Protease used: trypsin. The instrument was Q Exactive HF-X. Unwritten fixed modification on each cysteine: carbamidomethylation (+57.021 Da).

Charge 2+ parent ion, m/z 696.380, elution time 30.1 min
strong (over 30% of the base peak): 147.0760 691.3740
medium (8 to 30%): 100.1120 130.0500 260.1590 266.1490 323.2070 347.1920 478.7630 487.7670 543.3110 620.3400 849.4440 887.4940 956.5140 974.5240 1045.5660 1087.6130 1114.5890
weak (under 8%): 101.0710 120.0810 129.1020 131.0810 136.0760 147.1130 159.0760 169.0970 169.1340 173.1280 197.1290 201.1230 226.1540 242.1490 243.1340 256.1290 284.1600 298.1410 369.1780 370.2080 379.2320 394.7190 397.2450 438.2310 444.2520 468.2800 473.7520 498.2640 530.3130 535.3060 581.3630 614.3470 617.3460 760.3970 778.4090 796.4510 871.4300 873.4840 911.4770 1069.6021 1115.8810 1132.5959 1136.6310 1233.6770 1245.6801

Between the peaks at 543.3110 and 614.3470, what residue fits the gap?
The peaks are 71.0360 apart, matching alanine (A) with residue mass 71.0371.

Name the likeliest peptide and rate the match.
SAPPKPAEAPVSLQ - secure

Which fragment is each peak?
- imm. Q, 101.0710
- y1-NH3, 130.0500
- a2, 131.0810
- y1, 147.0760
- b2, 159.0760
- AP internal, 169.0970
- PV-CO internal, 169.1340
- SL-CO internal, 173.1280
- PV internal, 197.1290
- SL internal, 201.1230
- PK internal, 226.1540
- y2-H2O, 242.1490
- y2-NH3, 243.1340
- b3, 256.1290
- y2, 260.1590
- APP internal, 266.1490
- PVS internal, 284.1600
- PAE internal, 298.1410
- PPK internal, 323.2070
- y3, 347.1920
- PAEA internal, 369.1780
- PVSL internal, 397.2450
- b10 2+, 473.7520
- y5, 543.3110
- y6, 614.3470
- y12 2+, 617.3460
- PPKPAE internal, 620.3400
- b8-H2O, 760.3970
- b8, 778.4090
- b9, 849.4440
- y9, 911.4770
- b11, 1045.5660
- b12-H2O, 1114.5890
- b12, 1132.5959
- y11, 1136.6310
- y12, 1233.6770
- b13, 1245.6801